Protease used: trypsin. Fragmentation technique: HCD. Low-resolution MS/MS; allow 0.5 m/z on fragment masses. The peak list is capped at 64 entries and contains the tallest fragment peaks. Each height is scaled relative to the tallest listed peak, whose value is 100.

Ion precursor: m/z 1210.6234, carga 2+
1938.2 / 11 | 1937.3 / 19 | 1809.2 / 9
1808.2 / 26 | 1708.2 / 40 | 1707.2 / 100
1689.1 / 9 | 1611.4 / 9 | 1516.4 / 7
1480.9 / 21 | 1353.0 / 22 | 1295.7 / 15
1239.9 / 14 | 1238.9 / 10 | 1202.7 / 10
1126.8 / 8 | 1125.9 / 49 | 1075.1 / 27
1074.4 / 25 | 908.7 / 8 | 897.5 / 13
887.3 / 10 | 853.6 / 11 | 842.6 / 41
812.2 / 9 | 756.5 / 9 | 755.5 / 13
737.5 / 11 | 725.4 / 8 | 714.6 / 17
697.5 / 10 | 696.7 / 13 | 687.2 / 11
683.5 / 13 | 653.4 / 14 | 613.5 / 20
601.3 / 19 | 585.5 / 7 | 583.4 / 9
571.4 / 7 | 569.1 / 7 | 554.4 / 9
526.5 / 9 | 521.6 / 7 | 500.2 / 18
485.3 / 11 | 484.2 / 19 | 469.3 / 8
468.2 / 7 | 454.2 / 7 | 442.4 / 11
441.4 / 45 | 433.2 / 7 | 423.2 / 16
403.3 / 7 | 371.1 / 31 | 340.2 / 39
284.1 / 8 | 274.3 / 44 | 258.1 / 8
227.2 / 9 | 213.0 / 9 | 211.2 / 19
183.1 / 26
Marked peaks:
m/z 468.2: y4
m/z 755.5: y7
m/z 842.6: y8
m/z 1125.9: y11
m/z 1238.9: y12
m/z 1480.9: y15
m/z 1707.2: y17
m/z 1808.2: y18
m/z 1937.3: y19
m/z 1074.4: y21++
m/z 274.3: b2
m/z 371.1: b3
m/z 484.2: b4
m/z 613.5: b5
m/z 714.6: b6
m/z 1295.7: b12
m/z 737.5: y7-H2O
m/z 1689.1: y17-H2O
m/z 696.7: b6-H2O
m/z 585.5: a5
m/z 1353.0: y13 or b13
m/z 1126.8: y11 iso1
m/z 1708.2: y17 iso1
m/z 1809.2: y18 iso1
m/z 1938.2: y19 iso1
Likeliest peptide: IC[Carbamidomethyl]PIETPEGANIGLISSLSSYAK
Estimated probability: 99%
Could also be: none
Formula: C106H174N26O36S
Calculated mass: 2419.2305 Da
Precursor mass error: +0.7 ppm
Cleavages seen: 11 of 22
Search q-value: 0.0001
Protein: DNA-directed RNA polymerase subunit beta (rpoB, Q9RVV9)
Residues: 467-489
Protein's organism: Deinococcus radiodurans
Precursor neutral mass: 2419.232 Da